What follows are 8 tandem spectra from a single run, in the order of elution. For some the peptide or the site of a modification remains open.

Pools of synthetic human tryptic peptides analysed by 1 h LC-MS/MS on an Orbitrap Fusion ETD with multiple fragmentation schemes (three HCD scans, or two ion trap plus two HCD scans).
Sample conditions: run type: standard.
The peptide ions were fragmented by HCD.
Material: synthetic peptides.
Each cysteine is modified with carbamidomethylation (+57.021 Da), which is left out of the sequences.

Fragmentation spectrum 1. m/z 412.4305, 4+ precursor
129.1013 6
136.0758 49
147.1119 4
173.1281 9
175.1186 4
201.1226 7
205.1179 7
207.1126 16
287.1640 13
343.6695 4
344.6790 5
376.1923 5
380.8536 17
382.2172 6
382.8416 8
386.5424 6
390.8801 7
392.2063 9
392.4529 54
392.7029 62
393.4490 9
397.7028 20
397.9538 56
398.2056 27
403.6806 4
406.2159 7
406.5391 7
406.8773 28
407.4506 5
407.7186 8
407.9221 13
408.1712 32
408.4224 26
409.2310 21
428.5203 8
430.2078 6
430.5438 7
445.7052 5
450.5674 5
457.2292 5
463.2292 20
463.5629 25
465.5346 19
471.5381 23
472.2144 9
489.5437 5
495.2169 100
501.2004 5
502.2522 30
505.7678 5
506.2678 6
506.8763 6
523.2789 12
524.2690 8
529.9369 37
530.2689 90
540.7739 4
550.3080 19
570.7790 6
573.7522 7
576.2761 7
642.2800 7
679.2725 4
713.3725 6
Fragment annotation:
ion	m/z
y1 +K	147.1119
y9^2	573.7522
y9^3	382.8416
y10^2 +H	642.2800
y10^3	428.5203
y11^3 +E	471.5381
y12^3 +A	495.2169
b4	501.2004
y1-H2O	129.1013
a2	207.1126
precursor-H2O^4	407.9221
precursor-NH3^4	408.1712
int DKW	430.2078
imm. Y	136.0758
precursor-NH3^4 iso1	408.4224
Likeliest peptide: YAEHSHDKWACDK
ID confidence: high, 90%
Modified residues: only the fixed ones
Share of listed intensity explained: 29%

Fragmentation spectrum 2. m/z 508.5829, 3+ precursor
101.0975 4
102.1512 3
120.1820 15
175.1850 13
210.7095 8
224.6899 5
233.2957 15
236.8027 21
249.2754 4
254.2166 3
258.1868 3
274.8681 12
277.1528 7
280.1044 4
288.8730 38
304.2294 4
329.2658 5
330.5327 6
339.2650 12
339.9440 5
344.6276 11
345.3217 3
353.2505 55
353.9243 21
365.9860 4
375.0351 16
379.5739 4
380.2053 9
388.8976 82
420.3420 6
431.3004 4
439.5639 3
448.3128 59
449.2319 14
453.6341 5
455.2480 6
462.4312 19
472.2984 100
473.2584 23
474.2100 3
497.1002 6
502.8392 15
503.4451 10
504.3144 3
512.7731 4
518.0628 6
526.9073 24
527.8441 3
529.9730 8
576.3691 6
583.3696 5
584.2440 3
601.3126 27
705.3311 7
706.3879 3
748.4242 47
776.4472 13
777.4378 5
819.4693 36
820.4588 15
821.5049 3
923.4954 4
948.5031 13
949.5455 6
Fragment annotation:
ion	m/z
b6	705.3311
Likeliest peptide: PRGHQEAFEPAER
ID confidence: low, 60%
Other possibilities: other, low, 40%

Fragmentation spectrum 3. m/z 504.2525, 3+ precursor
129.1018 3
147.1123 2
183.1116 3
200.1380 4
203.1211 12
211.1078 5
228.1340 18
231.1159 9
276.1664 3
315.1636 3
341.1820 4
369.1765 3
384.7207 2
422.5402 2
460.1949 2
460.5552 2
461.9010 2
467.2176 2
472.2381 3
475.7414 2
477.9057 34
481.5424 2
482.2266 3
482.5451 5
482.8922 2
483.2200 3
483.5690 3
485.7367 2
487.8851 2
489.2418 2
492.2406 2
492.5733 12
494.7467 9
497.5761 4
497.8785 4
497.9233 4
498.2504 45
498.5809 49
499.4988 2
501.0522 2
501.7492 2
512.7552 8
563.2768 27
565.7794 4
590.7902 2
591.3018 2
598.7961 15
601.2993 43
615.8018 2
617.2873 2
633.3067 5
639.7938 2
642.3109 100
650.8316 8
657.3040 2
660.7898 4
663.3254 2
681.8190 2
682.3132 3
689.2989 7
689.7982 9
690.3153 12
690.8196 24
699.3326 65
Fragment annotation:
ion	m/z
y1 +K	147.1123
y8^2	512.7552
y9^2 +T	563.2768
y10^2 +A	598.7961
y11^2 +S	642.3109
y12^2 +N	699.3326
b2 +IN	228.1340
b3 +S	315.1636
y1-H2O	129.1018
y11-H2O^2	633.3067
y12-NH3^2	690.8196
b2-NH3	211.1078
b4-NH3	369.1765
b11-NH3^2	617.2873
a2	200.1380
precursor-H2O^3	498.2504
precursor-NH3^3	498.5809
Likeliest peptide: INSATGQYQRMNK
ID confidence: very high, 99%
Modified residues: none
Share of listed intensity explained: 60%

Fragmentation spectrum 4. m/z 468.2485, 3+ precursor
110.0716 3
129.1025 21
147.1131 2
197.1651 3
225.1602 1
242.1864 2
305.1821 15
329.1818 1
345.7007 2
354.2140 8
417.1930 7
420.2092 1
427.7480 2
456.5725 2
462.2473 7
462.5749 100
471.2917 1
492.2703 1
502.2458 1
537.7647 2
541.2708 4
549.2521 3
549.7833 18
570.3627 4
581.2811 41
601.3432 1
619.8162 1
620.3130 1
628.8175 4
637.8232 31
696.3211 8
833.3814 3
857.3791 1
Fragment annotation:
ion	m/z
y1 +K	147.1131
y3 +TG	305.1821
y4 +D	420.2092
y5 +E	549.2521
y6 +F	696.3211
y7 +H	833.3814
y7^2	417.1930
y9^2 +AV	502.2458
y10^2 +A	537.7647
y11^2 +S	581.2811
y12^2 +I	637.8232
b2 +KI	242.1864
b5 +SAA	471.2917
b6 +V	570.3627
b7^2 +H	354.2140
b8^2 +F	427.7480
b9^2 +E	492.2703
b10^2 +D	549.7833
b12^2 +TG	628.8175
y1-H2O	129.1025
b2-NH3	225.1602
b7-NH3^2	345.7007
b10-NH3^2	541.2708
b12-H2O^2	619.8162
precursor-H2O^3	462.2473
precursor-NH3^3	462.5749
int SAAV	329.1818
imm. H	110.0716
b12-H2O^2 iso1	620.3130
Likeliest peptide: KISAAVHFEDTGK
ID confidence: very high, 99%
Modified residues: none
Share of listed intensity explained: 98%

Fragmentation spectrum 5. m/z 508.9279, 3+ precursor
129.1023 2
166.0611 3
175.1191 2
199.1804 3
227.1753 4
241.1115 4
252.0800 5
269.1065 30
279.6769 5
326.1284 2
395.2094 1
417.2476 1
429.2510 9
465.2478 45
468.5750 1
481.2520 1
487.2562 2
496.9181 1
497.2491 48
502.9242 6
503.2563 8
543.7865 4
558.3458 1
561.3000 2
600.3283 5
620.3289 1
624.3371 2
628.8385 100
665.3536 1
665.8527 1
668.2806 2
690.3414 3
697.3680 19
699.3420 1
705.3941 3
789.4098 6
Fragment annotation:
ion	m/z
y1 +R	175.1191
y4 +NLR	558.3458
y4^2	279.6769
y7^2 +ALD	429.2510
y9^2 +ND	543.7865
y10^2 +L	600.3283
y11^2 +G	628.8385
y12^2 +H	697.3680
y12^3	465.2478
b2 +MH	269.1065
b3 +G	326.1284
b6 +LND	668.2806
y11-NH3^2	620.3289
a2	241.1115
precursor-H2O^3	502.9242
precursor-NH3^3	503.2563
Likeliest peptide: MHGLNDALDNLRR
ID confidence: very high, 99%
Modified residues: none
Share of listed intensity explained: 72%

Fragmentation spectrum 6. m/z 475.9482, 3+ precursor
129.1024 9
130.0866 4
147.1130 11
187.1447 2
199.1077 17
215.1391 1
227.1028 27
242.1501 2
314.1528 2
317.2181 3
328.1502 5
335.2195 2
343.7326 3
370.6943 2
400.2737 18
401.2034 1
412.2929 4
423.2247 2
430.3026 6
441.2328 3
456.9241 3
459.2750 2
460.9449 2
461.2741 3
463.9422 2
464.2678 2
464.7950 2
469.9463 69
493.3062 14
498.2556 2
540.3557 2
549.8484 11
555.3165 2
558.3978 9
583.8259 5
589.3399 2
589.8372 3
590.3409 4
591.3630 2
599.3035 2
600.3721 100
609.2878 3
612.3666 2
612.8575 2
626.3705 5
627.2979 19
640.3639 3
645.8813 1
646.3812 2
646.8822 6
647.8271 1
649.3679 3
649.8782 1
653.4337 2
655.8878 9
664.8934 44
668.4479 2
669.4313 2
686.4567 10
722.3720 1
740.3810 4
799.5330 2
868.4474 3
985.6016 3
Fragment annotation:
ion	m/z
y1 +K	147.1130
y3 +GI	317.2181
y4 +L	430.3026
y5 +K	558.3978
y6 +Q	686.4567
y6^2	343.7326
y7 +L	799.5330
y7^2	400.2737
y8^2 +E	464.7950
y9 +G	985.6016
y9^2	493.3062
y10^2 +L	549.8484
y11^2 +T	600.3721
y12^2 +E	664.8934
b2 +PE	227.1028
b3 +T	328.1502
b4 +L	441.2328
b5 +G	498.2556
b6 +E	627.2979
b7 +L	740.3810
b8 +Q	868.4474
b10^2 +KL	555.3165
b11^2 +G	583.8259
b12^2 +I	640.3639
y1-H2O	129.1024
y1-NH3	130.0866
y4-H2O	412.2929
y6-NH3	669.4313
y6-NH3^2	335.2195
y11-H2O^2	591.3630
y12-H2O^2	655.8878
b4-H2O	423.2247
b6-H2O	609.2878
b7-H2O	722.3720
a2	199.1077
a6	599.3035
precursor-H2O^3	469.9463
int TL-CO	187.1447
int TL	215.1391
int LQ	242.1501
int ETLG	401.2034
Likeliest peptide: PETLGELQKLGIK
ID confidence: very high, 99%
Modified residues: none
Share of listed intensity explained: 89%

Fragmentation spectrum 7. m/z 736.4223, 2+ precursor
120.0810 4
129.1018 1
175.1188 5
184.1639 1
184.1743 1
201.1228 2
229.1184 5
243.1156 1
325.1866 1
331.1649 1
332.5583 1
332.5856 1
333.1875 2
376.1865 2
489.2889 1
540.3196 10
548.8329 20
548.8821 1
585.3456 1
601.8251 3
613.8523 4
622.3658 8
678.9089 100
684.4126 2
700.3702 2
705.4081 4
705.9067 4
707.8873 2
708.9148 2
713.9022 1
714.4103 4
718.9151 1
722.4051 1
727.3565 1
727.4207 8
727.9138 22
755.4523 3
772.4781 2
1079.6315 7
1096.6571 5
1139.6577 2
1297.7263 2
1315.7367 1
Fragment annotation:
ion	m/z
y1 +R	175.1188
y3 +GT	333.1875
y4 +R	489.2889
y7 +AVI	772.4781
y10 +PNL	1096.6571
y10^2	548.8329
y11^2 +F	622.3658
y12^2 +L	678.9089
b2 +DL	229.1184
b3 +F	376.1865
b6 +PNL	700.3702
b10	1139.6577
b12 +GT	1297.7263
y5-NH3	585.3456
y6-NH3	684.4126
y7-NH3	755.4523
y10-NH3	1079.6315
y10-NH3^2	540.3196
y11-NH3^2	613.8523
a2	201.1228
precursor-H2O^2	727.4207
precursor-NH3^2	727.9138
int PNL	325.1866
imm. F	120.0810
Likeliest peptide: DLFPNLAVIRGTR
ID confidence: very high, 99%
Modified residues: none
Share of listed intensity explained: 86%

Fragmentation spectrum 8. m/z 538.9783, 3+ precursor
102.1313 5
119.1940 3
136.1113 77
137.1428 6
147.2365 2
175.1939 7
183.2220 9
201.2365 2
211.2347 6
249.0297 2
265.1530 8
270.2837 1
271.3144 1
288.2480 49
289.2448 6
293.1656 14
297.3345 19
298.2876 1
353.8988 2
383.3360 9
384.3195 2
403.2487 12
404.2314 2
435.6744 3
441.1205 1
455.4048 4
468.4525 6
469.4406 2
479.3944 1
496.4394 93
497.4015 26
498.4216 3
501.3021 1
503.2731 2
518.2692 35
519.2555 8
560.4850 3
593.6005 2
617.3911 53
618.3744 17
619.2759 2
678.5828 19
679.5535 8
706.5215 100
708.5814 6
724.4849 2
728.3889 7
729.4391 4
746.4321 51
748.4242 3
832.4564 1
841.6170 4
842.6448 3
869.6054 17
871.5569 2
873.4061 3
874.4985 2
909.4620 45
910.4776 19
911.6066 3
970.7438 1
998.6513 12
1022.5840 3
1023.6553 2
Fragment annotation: none
Likeliest peptide: RILLPLYEVDDLR
ID confidence: low, 60%
Other possibilities: other, low, 40%